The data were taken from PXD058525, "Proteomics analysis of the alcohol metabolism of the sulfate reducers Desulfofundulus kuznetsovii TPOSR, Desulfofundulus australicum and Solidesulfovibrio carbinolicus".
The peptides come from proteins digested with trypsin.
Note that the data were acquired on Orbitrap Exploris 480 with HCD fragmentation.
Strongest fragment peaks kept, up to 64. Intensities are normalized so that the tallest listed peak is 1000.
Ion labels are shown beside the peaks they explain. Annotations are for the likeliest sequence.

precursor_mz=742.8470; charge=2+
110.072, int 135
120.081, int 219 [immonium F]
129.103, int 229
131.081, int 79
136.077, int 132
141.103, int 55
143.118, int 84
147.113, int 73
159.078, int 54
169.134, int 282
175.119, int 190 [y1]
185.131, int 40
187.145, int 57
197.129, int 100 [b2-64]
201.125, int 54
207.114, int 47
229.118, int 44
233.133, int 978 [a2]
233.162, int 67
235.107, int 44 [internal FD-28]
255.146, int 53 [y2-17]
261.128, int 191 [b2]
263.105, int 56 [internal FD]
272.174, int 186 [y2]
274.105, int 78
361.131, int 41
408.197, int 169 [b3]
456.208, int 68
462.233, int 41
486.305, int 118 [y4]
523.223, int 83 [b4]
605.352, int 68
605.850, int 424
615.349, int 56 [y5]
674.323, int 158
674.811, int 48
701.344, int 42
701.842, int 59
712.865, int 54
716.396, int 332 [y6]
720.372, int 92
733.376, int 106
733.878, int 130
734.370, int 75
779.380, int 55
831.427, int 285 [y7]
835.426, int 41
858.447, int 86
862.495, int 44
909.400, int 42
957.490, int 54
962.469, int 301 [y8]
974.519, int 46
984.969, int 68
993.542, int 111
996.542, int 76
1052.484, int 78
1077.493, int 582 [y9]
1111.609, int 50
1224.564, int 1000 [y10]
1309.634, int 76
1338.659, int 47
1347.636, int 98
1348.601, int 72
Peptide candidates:
1. M[+15.9949]IFDMDTETLPR (confident)
Mods: oxidation on M1 | Elemental formula: C63H101N15O22S2 | Calculated mass: 1483.6687 Da | Matched intensity: 56% | Backbone bonds with an ion: 9 of 11